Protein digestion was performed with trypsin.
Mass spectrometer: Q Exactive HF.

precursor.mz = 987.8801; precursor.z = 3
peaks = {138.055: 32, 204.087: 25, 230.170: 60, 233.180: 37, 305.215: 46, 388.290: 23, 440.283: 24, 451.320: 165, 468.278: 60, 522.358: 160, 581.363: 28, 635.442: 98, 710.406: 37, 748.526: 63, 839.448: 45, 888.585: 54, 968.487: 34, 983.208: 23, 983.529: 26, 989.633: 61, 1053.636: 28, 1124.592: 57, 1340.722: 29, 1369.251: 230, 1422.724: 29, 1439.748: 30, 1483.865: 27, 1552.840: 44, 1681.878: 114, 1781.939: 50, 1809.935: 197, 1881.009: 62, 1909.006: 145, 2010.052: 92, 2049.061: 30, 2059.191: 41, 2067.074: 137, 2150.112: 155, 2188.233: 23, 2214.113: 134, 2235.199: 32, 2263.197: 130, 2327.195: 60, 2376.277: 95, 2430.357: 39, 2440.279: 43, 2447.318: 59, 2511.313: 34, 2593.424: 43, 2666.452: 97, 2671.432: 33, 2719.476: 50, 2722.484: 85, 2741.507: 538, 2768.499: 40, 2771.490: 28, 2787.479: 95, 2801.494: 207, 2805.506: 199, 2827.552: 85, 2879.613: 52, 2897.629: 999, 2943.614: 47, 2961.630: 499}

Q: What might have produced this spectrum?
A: (+304.21)-YLEEERPFAIEQVTGM(+15.99)LLAK(+304.21) (firm)

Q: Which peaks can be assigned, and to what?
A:
451.320,y1
522.358,y2
635.442,y3
748.526,y4
1053.636,y7
468.278,b1
581.363,b2
710.406,b3
839.448,b4
968.487,b5
1124.592,b6
1439.748,b9
1552.840,b10
1681.878,b11
1809.935,b12
1909.006,b13
2010.052,b14
2067.074,b15
2214.113,b16
2327.195,b17
2440.279,b18
2511.313,b19
888.585,y6-CH4SO
989.633,y7-CH4SO
2059.191,y16-CH4SO
2188.233,y17-CH4SO
2235.199,y17-NH3
2430.357,y19-CH4SO
1422.724,b9-NH3
2049.061,b15-H2O
2150.112,b16-CH4SO
2263.197,b17-CH4SO
2376.277,b18-CH4SO
2447.318,b19-CH4SO
440.283,a1
1781.939,a12
1881.009,a13
2961.630,p
305.215,whole tag

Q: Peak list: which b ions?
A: b1, b2, b3, b4, b5, b6, b9, b10, b11, b12, b13, b14, b15, b16, b17, b18 and b19.